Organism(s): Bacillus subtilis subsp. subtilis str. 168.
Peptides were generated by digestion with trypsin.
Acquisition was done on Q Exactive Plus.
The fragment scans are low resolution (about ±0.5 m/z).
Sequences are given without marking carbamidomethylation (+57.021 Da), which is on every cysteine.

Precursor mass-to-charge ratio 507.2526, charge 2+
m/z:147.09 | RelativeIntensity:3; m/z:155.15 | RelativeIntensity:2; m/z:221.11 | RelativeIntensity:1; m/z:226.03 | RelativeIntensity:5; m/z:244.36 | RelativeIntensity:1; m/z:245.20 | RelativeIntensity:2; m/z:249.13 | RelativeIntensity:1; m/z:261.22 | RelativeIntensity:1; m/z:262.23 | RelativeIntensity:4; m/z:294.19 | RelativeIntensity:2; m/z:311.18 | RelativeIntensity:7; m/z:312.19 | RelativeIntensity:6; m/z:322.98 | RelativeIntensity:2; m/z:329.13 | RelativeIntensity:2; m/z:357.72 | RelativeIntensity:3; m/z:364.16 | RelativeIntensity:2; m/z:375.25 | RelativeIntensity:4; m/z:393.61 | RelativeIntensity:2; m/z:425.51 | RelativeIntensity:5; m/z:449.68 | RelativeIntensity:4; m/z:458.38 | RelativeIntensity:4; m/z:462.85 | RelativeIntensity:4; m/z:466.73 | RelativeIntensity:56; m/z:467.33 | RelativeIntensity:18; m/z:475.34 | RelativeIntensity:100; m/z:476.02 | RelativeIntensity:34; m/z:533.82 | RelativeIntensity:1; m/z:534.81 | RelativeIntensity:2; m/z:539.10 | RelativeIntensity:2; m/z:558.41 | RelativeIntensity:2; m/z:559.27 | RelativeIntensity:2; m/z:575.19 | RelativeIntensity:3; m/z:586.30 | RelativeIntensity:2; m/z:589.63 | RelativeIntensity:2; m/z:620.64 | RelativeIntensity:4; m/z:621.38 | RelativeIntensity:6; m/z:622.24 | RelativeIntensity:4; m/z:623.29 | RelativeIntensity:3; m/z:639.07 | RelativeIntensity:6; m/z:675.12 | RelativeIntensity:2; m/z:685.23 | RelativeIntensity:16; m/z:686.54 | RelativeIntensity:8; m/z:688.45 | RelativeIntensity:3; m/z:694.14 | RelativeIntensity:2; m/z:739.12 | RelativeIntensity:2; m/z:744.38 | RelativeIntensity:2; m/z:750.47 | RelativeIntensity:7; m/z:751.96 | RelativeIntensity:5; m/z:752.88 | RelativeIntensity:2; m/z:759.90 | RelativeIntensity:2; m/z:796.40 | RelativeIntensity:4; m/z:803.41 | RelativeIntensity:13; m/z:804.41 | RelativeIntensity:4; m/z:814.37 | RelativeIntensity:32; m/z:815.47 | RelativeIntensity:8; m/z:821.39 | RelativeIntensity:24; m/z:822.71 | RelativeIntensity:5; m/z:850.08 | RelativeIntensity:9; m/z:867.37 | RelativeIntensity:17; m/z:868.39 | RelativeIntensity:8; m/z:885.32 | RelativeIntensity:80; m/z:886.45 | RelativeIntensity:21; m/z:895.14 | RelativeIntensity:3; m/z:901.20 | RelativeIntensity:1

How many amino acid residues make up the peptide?
The peptide has 8 residues.

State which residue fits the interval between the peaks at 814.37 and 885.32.
The residue matching the gap of 70.95 is alanine (A), residue mass 71.04.

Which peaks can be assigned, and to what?
147.09 is y(1) +K; 375.25 is y(3) +LD; 685.23 is y(5) +YM[+15.9949]; 814.37 is y(6) +E; 885.32 is y(7) +A; 639.07 is b(5); 867.37 is b(7) +LD; 796.40 is y(6)-H2O; 311.18 is b(3)-H2O; 815.47 is y(6) isotope; 886.45 is y(7) isotope

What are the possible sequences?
{"KAEYM[+15.9949]LDK": "very high, 99%"}

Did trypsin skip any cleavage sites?
Missed cleavages: 1; C-terminal to K1.